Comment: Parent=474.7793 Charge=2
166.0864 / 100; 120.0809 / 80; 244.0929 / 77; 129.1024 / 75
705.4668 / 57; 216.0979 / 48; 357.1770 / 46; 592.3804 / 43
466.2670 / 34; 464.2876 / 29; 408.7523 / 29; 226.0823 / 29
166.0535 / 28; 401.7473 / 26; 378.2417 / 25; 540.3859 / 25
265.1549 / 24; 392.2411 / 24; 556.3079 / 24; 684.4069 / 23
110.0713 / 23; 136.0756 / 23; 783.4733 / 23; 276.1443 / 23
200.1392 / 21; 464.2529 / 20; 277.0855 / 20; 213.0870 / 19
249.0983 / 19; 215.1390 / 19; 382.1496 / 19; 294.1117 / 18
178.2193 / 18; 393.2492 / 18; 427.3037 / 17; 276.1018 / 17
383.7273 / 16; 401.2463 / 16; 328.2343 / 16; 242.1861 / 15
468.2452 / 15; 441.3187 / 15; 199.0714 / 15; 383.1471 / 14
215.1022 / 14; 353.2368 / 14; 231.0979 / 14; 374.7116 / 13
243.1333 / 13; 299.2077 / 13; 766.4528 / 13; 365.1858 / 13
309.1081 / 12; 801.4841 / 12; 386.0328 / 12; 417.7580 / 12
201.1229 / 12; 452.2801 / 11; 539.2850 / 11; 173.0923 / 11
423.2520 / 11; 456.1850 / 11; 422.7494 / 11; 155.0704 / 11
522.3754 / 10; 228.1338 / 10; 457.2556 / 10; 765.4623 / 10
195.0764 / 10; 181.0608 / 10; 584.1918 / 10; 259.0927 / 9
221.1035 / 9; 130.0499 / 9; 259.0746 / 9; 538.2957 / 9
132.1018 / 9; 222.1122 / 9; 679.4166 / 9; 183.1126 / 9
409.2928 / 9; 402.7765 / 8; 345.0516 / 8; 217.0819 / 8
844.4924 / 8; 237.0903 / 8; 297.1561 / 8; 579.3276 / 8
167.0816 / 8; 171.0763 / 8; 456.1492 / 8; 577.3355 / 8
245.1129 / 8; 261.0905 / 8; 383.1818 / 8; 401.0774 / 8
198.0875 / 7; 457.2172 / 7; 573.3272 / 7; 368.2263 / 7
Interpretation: NELKAKVF
Reliability: very high
Modified residues: none
Elemental formula: C44H73N11O12
Matched intensity: 51%
Backbone bonds with an ion: 7 of 7
From protein: Rab-interacting lysosomal protein (RILP, Q96NA2)
Location: 256-263
Protein's organism: Homo sapiens
Stretches of unproven order: none
Fragment assignments: {"120.08": "Imm-F", "166.09": "y1", "200.14": "internal-KA", "215.14": "internal-EL-CO", "216.10": "a2", "226.08": "b2-H2O", "242.19": "internal-LK", "243.13": "internal-EL", "244.09": "b2", "265.15": "y2", "299.21": "internal-AKV", "328.23": "internal-KAK", "353.24": "y6++", "357.18": "b3", "383.73": "b7-NH3++", "392.24": "b7++", "393.25": "y3", "408.75": "y7-H2O++", "417.76": "y7++", "427.30": "internal-KAKV", "441.32": "internal-LKAK", "464.29": "y4", "466.27": "precursor-NH3++", "468.25": "b4-NH3", "538.30": "b5-H2O", "539.29": "b5-NH3", "556.31": "b5", "592.38": "y5", "684.41": "b6", "705.47": "y6", "765.46": "b7-H2O", "766.45": "b7-NH3", "783.47": "b7"}

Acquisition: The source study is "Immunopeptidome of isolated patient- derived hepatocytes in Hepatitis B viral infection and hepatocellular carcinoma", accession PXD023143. Sample: Homo sapiens. Keep in mind that nobody digested this sample with a protease before measuring it. Mass spectrometer: Orbitrap Fusion Lumos. Fragmentation method: HCD.